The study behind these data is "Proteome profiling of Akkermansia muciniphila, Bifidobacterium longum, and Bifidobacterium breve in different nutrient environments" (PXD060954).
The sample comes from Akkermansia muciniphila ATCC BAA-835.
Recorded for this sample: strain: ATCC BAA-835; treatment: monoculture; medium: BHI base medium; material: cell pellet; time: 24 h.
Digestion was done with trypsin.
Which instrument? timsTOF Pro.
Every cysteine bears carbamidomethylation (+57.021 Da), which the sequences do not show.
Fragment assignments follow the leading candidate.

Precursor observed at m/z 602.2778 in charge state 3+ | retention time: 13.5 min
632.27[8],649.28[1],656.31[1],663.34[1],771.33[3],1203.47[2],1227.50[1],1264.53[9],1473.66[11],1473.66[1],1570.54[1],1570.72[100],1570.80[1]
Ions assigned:
771.33 → y6+
632.27 → y10++
1473.66 → y12+
1570.72 → y13+
Best candidate: YAPPIPEEHDSYCVK (prob. 90%)
Formula: C81H117N19O26S; Mass error: -1.2 ppm; Matched intensity: 79%; Taxon: Akkermansia muciniphila; Measured neutral mass: 1803.812 Da